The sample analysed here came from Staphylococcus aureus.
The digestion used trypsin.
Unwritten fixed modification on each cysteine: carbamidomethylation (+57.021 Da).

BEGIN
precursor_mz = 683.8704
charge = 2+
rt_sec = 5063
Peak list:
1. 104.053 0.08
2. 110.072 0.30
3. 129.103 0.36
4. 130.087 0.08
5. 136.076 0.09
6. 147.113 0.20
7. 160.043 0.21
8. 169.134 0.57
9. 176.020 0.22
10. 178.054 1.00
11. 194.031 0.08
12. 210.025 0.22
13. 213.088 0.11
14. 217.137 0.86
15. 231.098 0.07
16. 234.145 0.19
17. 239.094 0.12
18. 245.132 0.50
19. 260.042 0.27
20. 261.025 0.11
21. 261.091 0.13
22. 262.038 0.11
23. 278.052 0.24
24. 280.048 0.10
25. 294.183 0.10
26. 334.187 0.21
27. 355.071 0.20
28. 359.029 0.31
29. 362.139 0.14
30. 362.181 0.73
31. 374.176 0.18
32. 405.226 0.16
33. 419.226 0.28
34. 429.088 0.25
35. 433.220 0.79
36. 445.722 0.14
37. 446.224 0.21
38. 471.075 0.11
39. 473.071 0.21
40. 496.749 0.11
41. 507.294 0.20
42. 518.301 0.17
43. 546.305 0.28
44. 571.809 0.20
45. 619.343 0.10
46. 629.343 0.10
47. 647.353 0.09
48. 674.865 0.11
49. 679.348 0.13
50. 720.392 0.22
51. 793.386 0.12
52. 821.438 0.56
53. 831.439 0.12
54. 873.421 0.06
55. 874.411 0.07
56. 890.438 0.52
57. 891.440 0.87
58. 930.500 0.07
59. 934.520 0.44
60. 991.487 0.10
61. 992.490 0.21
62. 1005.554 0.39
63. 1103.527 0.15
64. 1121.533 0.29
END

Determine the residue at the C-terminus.
That is lysine (K).

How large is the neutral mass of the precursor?
It is 1365.726 Da, since (m/z − 1.00728) × 2 gives that value.

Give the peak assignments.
[(147.113, "y1 +K"), (234.145, "y2 +S"), (419.226, "y4 +GQ"), (518.301, "y5 +V"), (619.343, "y6 +T"), (720.392, "y7 +T"), (821.438, "y8 +T"), (934.520, "y9 +L"), (571.809, "y11++ +HA"), (362.181, "b3 +[-17.0265]-QLH"), (433.220, "b4 +A"), (546.305, "b5 +L"), (647.353, "b6 +T"), (129.103, "y1-H2O"), (130.087, "y1-NH3"), (629.343, "b6-H2O"), (831.439, "b8-H2O"), (930.500, "b9-H2O"), (334.187, "a3"), (405.226, "a4"), (674.865, "precursor-H2O++"), (110.072, "immonium H")]

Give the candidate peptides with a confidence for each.
[-17.0265]-QLHALTTTVGQSK
Conf.: very strong, 99%

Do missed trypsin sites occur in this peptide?
No, none.

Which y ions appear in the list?
y1, y2, y4, y5, y6, y7, y8, y9 and y11.

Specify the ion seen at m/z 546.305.
The peak at m/z 546.305 belongs to b5, i.e. the first 5 residues (QLHAL), charge 1+.

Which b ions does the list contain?
b3, b4, b5 and b6.